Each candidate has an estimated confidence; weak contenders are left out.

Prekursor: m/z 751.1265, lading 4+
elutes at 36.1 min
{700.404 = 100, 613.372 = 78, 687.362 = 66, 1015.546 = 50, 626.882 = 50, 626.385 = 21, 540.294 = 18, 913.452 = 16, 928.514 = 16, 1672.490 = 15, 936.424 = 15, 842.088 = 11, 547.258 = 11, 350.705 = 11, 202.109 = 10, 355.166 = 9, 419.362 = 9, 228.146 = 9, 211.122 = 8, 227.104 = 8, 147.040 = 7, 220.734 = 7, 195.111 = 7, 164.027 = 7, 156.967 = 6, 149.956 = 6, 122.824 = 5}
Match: ARPSQFPEQSSSAQQNGSVSDISPVQAAK [90%]
Mods: none | Molecular formula: C125H201N39O47 | Calculated mass: 3000.4537 Da | Matched intensity: 68% | From protein: Kinesin-like protein KIF2A (KIF2A, O00139) | Position in protein: 118-146 | Precursor neutral mass: 3000.477 Da
Fragment matches: 700.404 y7; 613.372 y6; 687.362 b6; 1015.546 y10; 540.294 b5; 913.452 b8; 928.514 y9; 350.705 y7++; 355.166 int. PEQ; 228.146 b2; 211.122 b2-NH3; 227.104 int. PE

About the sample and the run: The sample was obtained from Homo sapiens. Digest: trypsin. Fragmentation: HCD.